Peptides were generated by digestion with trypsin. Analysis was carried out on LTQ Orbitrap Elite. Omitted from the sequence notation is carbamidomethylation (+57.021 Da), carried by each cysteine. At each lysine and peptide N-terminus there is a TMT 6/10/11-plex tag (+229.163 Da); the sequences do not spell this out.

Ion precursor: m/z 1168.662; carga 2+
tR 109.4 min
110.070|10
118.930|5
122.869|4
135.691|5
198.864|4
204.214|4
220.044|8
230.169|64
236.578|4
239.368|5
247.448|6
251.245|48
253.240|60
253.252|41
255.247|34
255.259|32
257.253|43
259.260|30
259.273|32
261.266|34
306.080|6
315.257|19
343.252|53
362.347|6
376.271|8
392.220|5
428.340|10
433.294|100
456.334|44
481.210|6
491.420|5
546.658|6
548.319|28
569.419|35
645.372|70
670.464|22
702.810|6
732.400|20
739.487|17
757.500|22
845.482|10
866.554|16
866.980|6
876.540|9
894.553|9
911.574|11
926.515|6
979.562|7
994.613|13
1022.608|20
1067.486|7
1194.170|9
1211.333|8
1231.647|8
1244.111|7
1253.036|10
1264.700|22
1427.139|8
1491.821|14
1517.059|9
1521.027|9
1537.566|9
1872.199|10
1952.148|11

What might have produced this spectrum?
LILTSHQQNVQLSPN[+0.9840]GK
Confidence: high, 99%

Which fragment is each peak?
433.294 -> y2, 645.372 -> y4, 230.169 -> whole tag, 343.252 -> b1, 456.334 -> b2, 569.419 -> b3, 548.319 -> y3, 757.500 -> b5, 670.464 -> b4, 1264.700 -> b9, 1022.608 -> b7, 732.400 -> y5, 315.257 -> a1, 739.487 -> b5-H2O, 866.554 -> a6, 1491.821 -> b11, 994.613 -> a7, 110.070 -> imm(H), 428.340 -> a2, 845.482 -> y6, 876.540 -> b6-H2O, 894.553 -> b6, 376.271 -> y1, 481.210 -> internal-SHQQ